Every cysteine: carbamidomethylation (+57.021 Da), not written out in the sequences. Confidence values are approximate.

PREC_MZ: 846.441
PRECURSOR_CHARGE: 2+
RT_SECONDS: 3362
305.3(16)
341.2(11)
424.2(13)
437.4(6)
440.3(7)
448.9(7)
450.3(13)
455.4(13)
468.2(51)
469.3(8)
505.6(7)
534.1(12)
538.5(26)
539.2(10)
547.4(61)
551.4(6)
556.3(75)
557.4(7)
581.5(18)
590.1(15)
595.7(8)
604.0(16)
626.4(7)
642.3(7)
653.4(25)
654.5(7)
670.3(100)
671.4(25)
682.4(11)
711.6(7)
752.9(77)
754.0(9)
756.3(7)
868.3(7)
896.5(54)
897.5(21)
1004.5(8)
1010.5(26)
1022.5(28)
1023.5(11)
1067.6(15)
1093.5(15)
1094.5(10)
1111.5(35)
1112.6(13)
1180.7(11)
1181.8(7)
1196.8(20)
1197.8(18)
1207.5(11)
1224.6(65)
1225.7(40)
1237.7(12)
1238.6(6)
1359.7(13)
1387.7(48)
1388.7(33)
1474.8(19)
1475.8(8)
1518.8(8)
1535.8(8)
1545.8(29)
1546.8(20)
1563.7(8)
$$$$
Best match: RQAVTNPENTIYSAK
Est. probability: 99%
Modified residues: none
Chemical formula: C72H118N22O25
Monoisotopic mass: 1690.8638 Da
Bonds covered: 11 of 14
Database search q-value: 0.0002
Protein: Chaperone protein DnaK (dnaK, Q6MNF8)
Residues: 56-70
Taxon: Bdellovibrio bacteriovorus
Precursor neutral mass: 1690.867 Da
What each peak is:
y3: 305.3
y4: 468.2
y5: 581.5
y6: 682.4
y9: 1022.5
y11: 1237.7
y14: 1535.8
b4: 455.4
b5: 556.3
b6: 670.3
b8: 896.5
b8^2: 448.9
b9: 1010.5
b10: 1111.5
b11: 1224.6
b12: 1387.7
b13: 1474.8
b14: 1545.8
y4-18: 450.3
y9-18: 1004.5
y14-17: 1518.8
b4-18: 437.4
b6-17: 653.4
b10-18: 1093.5
b11-17: 1207.5
a6: 642.3
a12: 1359.7
y4 M+1: 469.3
b5 M+1: 557.4
b6-17 M+1: 654.5
b6 M+1: 671.4
b8 M+1: 897.5
y9 M+1: 1023.5
b10-18 M+1: 1094.5
b10 M+1: 1112.6
b11 M+1: 1225.7
y11 M+1: 1238.6
b12 M+1: 1388.7
b13 M+1: 1475.8
b14 M+1: 1546.8

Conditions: Sample details: organism: Bdellovibrio bacteriovorus; material: cells; extract: sucrose gradient top fraction (soluble cytosolic proteins); method: LTQ Orbitrap Velos, CID, 120 min stepped gradient. Proteolytic enzyme: trypsin. The peptide ions were fragmented by CID. Fragment m/z values are accurate only to about 0.5.